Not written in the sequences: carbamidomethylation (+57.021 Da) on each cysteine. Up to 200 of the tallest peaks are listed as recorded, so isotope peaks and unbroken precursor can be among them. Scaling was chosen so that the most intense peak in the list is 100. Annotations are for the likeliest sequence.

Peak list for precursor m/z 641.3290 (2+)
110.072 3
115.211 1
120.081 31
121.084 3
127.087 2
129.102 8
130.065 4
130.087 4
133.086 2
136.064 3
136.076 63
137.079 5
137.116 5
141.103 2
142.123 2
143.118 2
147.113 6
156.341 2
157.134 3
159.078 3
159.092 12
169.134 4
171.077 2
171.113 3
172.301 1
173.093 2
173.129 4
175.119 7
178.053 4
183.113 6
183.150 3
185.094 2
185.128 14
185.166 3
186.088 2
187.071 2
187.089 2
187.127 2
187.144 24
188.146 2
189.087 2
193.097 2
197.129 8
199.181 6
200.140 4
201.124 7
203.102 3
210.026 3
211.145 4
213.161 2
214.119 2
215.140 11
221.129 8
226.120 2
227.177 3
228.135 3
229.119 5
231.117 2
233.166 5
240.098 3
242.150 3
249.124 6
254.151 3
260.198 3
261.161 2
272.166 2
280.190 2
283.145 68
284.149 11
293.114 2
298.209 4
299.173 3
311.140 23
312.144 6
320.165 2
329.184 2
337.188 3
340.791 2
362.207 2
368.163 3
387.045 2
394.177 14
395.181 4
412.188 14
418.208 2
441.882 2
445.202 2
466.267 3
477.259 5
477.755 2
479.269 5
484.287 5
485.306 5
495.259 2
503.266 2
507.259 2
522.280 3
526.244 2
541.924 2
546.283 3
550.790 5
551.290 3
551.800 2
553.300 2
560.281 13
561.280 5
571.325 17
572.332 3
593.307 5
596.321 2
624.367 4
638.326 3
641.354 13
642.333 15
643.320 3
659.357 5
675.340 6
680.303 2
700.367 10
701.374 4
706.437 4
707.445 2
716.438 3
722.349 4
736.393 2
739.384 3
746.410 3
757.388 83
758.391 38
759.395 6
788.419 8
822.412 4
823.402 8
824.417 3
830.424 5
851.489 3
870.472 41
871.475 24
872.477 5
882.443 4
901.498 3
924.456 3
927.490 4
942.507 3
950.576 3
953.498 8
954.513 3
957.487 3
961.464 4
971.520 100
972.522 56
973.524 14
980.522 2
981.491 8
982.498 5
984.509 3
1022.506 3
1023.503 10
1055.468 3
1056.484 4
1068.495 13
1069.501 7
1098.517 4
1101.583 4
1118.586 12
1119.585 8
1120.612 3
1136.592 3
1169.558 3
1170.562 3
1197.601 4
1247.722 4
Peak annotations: y1 (185.128); y2 (298.209); y3 (484.287); y4 (571.325); y5 (700.367); y6 (757.388); y7 (870.472); y8 (971.520); y9 (1118.586); b2 (311.140); b3 (412.188); y6-H2O (739.384); y8-H2O^2+ (477.259); y9-H2O^2+ (550.790); b3-H2O (394.177); b4-H2O (507.259); a2 (283.145); int LG-CO (143.118); int GE-CO (159.078); int LG (171.113); int GE (187.071); int TL-CO (187.144); int TL-H2O (197.129); int TL (215.140); int FT-CO (221.129); int FT (249.124); int FTL (362.207); immonium F (120.081); immonium Y (136.076); immonium W (159.092); immonium F 13C (121.084); immonium Y 13C (137.079); int TL-CO 13C (188.146); a2 13C (284.149); b2 13C (312.144); b3-H2O 13C (395.181); y9-H2O^2+ 13C (551.290); y4 13C (572.332); y5 13C (701.374); y6 13C (758.391); y6 13C2 (759.395); y7 13C (871.475); y7 13C2 (872.477); y8 13C (972.522); y8 13C2 (973.524); y9 13C (1119.585)
Best candidate: YFTLGESWLR[Label:13C(6)15N(4)]
Probability correct: 0.99
Modifications: a heavy SILAC label on R10 | Monoisotopic mass: 1280.6429 Da | Error: +0.4 ppm | Intensity explained: 63% | Bond coverage: 9 of 9 | Source protein: Prostate-associated microseminoprotein (MSMP, Q1L6U9) | Taxon: Homo sapiens | Residues whose order the peaks leave open: none

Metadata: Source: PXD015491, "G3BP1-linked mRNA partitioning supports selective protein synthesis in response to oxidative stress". Taxonomy: Homo sapiens. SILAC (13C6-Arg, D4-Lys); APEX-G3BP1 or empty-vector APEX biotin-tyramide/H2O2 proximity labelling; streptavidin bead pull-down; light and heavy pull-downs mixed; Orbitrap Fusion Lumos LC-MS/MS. The sample: strain: PC-3; material: cells; extract: streptavidin pull-down of APEX-biotinylated proteins; silac mix: light empty-vector APEX control and heavy APEX-G3BP1. The proteins had been digested by trypsin. MS2 spectra: HCD, acquired on Orbitrap Fusion Lumos.